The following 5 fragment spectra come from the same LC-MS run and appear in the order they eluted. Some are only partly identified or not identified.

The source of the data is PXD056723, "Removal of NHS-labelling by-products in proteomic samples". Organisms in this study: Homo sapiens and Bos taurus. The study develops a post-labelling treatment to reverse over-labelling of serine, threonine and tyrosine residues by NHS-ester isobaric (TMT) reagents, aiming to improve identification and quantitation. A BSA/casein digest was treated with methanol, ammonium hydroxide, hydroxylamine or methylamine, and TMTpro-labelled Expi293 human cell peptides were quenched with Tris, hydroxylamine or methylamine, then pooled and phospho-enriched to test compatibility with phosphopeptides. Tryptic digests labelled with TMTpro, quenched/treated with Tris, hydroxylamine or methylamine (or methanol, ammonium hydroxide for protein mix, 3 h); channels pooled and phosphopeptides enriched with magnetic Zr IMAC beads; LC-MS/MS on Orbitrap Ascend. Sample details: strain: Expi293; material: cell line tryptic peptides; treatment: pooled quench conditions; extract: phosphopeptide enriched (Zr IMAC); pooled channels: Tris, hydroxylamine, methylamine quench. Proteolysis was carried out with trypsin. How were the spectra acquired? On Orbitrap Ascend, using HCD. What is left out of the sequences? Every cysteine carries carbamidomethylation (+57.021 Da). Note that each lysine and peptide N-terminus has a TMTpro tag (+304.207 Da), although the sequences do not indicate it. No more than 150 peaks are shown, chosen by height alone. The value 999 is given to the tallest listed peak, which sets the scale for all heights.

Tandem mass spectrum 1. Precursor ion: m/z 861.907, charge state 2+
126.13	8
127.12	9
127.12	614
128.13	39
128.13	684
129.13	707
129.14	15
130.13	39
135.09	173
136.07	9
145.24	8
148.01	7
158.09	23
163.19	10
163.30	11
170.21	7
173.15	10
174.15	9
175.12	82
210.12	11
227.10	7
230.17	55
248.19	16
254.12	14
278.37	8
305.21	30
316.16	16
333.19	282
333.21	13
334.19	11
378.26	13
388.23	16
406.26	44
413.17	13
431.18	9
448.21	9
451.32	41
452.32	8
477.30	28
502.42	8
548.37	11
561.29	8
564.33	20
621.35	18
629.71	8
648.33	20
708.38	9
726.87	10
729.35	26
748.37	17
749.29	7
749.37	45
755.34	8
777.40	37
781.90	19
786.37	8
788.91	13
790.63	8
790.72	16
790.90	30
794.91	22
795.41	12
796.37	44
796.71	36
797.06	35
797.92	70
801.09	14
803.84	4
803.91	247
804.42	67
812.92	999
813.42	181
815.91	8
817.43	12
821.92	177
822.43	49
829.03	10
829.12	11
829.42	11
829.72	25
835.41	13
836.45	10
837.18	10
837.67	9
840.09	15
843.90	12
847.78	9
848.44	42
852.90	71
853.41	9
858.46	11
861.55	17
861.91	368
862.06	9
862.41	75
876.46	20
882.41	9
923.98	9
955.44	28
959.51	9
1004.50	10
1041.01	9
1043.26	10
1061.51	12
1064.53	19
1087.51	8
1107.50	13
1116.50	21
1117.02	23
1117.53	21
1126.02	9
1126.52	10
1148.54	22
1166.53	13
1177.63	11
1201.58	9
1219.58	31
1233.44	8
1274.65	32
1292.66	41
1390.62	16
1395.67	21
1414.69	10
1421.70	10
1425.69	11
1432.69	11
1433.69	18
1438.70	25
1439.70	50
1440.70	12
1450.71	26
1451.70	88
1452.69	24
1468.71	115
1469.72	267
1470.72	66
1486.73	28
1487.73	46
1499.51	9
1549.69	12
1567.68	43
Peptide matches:
1) TASGS(ph)SVTSLDGTR, 0.50
2) TASGSS(ph)VTSLDGTR, 0.45
Positional isomers that this scan does not fully resolve.
Peak identities, assuming the first:
  126.13 reporter ion
  127.12 reporter ion
  127.12 reporter ion
  128.13 reporter ion
  128.13 reporter ion
  129.13 reporter ion
  129.14 reporter ion
  130.13 reporter ion
  158.09 y1-17
  175.12 y1
  305.21 whole tag
  316.16 y3-17
  333.19 y3
  334.19 y3+i
  378.26 a1
  406.26 b1
  431.18 y4-17
  448.21 y4
  477.30 b2
  561.29 y5
  564.33 b3
  621.35 b4
  648.33 y6
  749.37 y7
  777.40 b6-98
  812.92 parent-98(2+)
  813.42 parent-98(2+)+i
  848.44 y8
  852.90 parent-18(2+)
  853.41 parent-18(2+)+i
  861.91 parent(2+)
  862.41 parent(2+)+i
  876.46 b7-98
  1004.50 y10-98
  1061.51 y11-98
  1064.53 b9-98
  1148.54 y12-98
  1177.63 b10-98
  1219.58 y13-98
  1292.66 b11-98
  1390.62 b11
  1450.71 b13-98

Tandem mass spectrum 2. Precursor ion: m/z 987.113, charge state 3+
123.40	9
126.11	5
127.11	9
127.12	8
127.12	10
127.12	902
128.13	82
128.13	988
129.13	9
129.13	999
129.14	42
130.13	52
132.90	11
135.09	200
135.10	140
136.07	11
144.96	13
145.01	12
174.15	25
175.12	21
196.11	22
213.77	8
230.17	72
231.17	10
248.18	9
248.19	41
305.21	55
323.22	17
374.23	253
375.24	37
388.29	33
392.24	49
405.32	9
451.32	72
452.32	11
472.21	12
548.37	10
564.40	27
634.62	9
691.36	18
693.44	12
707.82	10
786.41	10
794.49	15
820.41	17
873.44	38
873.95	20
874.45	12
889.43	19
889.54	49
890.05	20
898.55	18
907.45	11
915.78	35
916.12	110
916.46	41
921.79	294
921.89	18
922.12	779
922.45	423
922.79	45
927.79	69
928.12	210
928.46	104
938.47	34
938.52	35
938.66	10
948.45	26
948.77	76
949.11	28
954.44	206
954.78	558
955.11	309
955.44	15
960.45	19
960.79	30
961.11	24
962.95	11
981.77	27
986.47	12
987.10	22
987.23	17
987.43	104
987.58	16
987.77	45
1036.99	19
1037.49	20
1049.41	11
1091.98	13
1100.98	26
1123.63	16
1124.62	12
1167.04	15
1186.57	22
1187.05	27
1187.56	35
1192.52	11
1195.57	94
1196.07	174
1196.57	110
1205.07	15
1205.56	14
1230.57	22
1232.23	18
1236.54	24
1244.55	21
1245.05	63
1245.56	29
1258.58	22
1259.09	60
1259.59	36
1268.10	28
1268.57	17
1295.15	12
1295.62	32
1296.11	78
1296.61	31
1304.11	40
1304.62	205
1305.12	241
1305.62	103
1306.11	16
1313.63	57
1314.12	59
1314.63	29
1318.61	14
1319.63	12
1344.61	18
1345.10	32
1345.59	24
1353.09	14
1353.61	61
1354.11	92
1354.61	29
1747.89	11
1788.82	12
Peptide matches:
1) S(ph)PGYES(ph)ESSRYESQNTELK, 0.45
2) S(ph)PGYESESS(ph)RYESQNTELK, 0.25
3) S(ph)PGYESES(ph)SRYESQNTELK, 0.20
Positional isomers that this scan does not fully resolve.
Peak identities, assuming the first:
  127.12 reporter ion
  127.12 reporter ion
  128.13 reporter ion
  128.13 reporter ion
  129.13 reporter ion
  129.13 reporter ion
  129.14 reporter ion
  130.13 reporter ion
  136.07 imm Y
  305.21 whole tag
  451.32 y1
  452.32 y1+i
  472.21 b1
  564.40 y2
  691.36 b4-98
  693.44 y3
  786.41 y10(2+)
  794.49 y4
  820.41 b5-98
  873.44 y12(2+)
  873.95 y12(2+)+i
  874.45 y12(2+)+2i
  954.44 parent-98(3+)
  954.78 parent-98(3+)+i
  955.11 parent-98(3+)+2i
  955.44 parent-98(3+)+3i
  987.10 parent(3+)
  1036.99 y15-98(2+)
  1037.49 y15-98(2+)+i
  1123.63 y7
  1195.57 y18-98(2+)
  1196.07 y18-98(2+)+i
  1196.57 y18-98(2+)+2i
  1244.55 y18(2+)

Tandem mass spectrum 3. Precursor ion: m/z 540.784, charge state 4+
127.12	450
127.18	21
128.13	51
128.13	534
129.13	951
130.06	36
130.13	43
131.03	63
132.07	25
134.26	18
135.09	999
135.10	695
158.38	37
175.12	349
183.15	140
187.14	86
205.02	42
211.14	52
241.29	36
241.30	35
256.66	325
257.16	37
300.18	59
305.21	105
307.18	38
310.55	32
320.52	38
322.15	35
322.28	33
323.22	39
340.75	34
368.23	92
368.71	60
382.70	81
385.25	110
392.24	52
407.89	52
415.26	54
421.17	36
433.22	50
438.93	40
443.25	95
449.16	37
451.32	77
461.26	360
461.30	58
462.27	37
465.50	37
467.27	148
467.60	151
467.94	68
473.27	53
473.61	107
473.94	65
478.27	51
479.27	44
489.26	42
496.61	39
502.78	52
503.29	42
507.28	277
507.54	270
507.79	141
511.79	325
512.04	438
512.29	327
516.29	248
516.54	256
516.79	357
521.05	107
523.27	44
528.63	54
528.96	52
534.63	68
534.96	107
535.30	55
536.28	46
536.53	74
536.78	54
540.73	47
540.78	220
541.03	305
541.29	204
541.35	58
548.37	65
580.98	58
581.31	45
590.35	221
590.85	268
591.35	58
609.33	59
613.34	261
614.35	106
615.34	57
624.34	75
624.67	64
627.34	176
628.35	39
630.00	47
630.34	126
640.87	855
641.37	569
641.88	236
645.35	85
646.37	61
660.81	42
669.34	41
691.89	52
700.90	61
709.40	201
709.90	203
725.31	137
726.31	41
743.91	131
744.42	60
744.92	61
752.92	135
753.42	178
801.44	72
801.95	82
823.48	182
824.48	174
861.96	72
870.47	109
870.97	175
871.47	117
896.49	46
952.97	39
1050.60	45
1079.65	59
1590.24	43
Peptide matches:
1) SS(ph)PSHTISRPIPMPIR, 0.98
Peak identities:
  127.12 reporter ion
  128.13 reporter ion
  128.13 reporter ion
  129.13 reporter ion
  130.13 reporter ion
  175.12 y1
  305.21 whole tag
  307.18 y5(2+)
  322.15 internal PSH
  368.23 y3-17
  385.25 y3
  392.24 b1
  461.26 b2-98
  462.27 b2-98+i
  473.27 y12(3+)
  516.29 y4
  534.63 y14(3+)
  534.96 y14(3+)+i
  535.30 y14(3+)+2i
  536.28 parent-18(4+)
  536.53 parent-17(4+)
  540.78 parent(4+)
  541.03 parent(4+)+i
  541.29 parent(4+)+2i
  590.35 y10(2+)
  590.85 y10(2+)+i
  591.35 y10(2+)+2i
  613.34 y5
  614.35 y5+i
  640.87 y11(2+)
  641.37 y11(2+)+i
  641.88 y11(2+)+2i
  645.35 b4-98
  660.81 b9-17(2+)
  709.40 y12(2+)
  709.90 y12(2+)+i
  725.31 b4-18
  743.91 y13-18(2+)
  744.42 y13-18(2+)+i
  744.92 y13-18(2+)+2i
  752.92 y13(2+)
  753.42 y13(2+)+i
  801.44 y14(2+)
  801.95 y14(2+)+i
  823.48 y7
  824.48 y7+i

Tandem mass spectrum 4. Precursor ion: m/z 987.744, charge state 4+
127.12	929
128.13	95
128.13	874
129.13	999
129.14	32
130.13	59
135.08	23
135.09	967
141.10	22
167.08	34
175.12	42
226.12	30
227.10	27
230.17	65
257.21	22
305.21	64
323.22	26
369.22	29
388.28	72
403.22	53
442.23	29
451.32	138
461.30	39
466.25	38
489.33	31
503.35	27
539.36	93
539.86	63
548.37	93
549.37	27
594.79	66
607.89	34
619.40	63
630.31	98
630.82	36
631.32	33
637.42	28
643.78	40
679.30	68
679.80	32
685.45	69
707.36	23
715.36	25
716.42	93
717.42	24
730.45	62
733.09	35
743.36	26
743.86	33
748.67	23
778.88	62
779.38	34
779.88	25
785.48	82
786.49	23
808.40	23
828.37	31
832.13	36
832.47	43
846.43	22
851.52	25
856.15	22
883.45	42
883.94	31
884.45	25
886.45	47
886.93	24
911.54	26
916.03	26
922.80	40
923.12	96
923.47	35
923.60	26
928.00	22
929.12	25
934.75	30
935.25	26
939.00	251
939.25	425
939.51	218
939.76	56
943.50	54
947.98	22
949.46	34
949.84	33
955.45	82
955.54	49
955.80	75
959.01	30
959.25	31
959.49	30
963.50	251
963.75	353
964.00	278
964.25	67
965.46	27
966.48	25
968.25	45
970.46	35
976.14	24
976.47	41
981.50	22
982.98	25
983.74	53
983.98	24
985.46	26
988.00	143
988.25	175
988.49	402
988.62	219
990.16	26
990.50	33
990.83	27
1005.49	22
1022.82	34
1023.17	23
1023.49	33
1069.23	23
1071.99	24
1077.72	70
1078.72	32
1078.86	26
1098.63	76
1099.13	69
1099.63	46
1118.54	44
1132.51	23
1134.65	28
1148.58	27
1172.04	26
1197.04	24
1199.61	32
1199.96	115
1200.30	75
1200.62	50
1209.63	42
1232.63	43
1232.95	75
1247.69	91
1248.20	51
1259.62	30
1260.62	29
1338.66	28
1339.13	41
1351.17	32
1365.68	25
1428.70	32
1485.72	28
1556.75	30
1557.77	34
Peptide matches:
1) TRQDGS(ph)QEAPEAPLS(ph)SELEPFHPKPK, 0.45
2) TRQDGS(ph)QEAPEAPLSS(ph)ELEPFHPKPK, 0.45
Positional isomers that this scan does not fully resolve.
Peak identities, assuming the first:
  127.12 reporter ion
  128.13 reporter ion
  128.13 reporter ion
  129.13 reporter ion
  129.14 reporter ion
  130.13 reporter ion
  305.21 whole tag
  403.22 b4(2+)
  451.32 y1
  466.25 b6-98(2+)
  539.36 y4(2+)
  539.86 y4(2+)+i
  548.37 y2
  549.37 y2+i
  594.79 b8-98(2+)
  607.89 y5(2+)
  630.31 b9-98(2+)
  630.82 b9-98(2+)+i
  631.32 b9-98(2+)+2i
  643.78 b8(2+)
  679.30 b9(2+)
  679.80 b9(2+)+i
  743.36 b11-98(2+)
  743.86 b11-98(2+)+i
  778.88 b12-98(2+)
  779.38 b12-98(2+)+i
  779.88 b12-98(2+)+2i
  911.54 internal PFHPK
  1077.72 y4
  1078.72 y4+i
  1098.63 y14-98(2+)
  1099.13 y14-98(2+)+i
  1099.63 y14-98(2+)+2i
  1259.62 b9-98
  1260.62 b9-98+i
  1556.75 b12-98
  1557.77 b12-98+i

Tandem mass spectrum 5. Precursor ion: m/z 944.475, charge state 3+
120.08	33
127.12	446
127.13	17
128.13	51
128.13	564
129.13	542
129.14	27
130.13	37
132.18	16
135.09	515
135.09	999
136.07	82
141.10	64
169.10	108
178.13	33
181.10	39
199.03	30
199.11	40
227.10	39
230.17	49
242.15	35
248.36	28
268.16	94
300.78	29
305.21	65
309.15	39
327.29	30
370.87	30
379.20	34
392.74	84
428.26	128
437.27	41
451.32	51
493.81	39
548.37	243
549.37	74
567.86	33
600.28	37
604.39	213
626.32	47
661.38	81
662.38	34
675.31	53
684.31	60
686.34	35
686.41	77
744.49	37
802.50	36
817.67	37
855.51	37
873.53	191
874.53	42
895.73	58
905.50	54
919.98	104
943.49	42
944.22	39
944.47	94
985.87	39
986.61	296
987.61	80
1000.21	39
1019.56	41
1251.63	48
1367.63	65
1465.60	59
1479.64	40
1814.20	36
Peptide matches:
1) SVLPTAIPAVLPAAS(ph)PCSS(ph)PK, 0.55
2) SVLPTAIPAVLPAASPCS(ph)S(ph)PK, 0.25
3) SVLPTAIPAVLPAAS(ph)PCS(ph)SPK, 0.10
Positional isomers that this scan does not fully resolve.
Peak identities, assuming the first:
  127.12 reporter ion
  127.13 reporter ion
  128.13 reporter ion
  128.13 reporter ion
  129.13 reporter ion
  129.14 reporter ion
  130.13 reporter ion
  268.16 internal PAV
  305.21 whole tag
  451.32 y1
  548.37 y2
  549.37 y2+i
  600.28 y8-98(2+)
  604.39 b3
  684.31 y10-98(2+)
  802.50 b5
  855.51 b6-18
  873.53 b6
  874.53 b6+i
  986.61 b7
  987.61 b7+i
  1367.63 y10-98
  1465.60 y10